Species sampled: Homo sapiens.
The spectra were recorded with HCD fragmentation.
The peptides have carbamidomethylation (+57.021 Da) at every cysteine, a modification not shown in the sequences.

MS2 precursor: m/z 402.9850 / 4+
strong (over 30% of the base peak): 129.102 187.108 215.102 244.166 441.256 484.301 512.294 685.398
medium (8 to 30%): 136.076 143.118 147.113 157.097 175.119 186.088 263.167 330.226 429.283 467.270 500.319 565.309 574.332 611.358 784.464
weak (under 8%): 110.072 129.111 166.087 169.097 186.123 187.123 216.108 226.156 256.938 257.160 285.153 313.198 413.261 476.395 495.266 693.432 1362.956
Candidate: RVGQAVDVVGQAGKPK 0.99
Mods: none | Theoretical neutral mass: 1607.9107 Da | Intensity explained: 77% | Protein match: 26S proteasome non-ATPase regulatory subunit 2 (PSMD2, Q13200) | Protein positions: 845-860 | Protein's organism: Homo sapiens
Fragment ions:
147.113  y1+
244.166  y2+
429.283  y4+
500.319  y5+
685.398  y7+
784.464  y8+
313.198  b3+
441.256  b4+
512.294  b5+
611.358  b6+
129.102  y1-H2O+
226.156  y2-H2O+
495.266  b5-NH3+
413.261  a4+
484.301  a5+
157.097  internal VG
186.088  internal GQ
186.123  internal GK
187.108  internal VD-CO
215.102  internal VD
257.160  internal AGK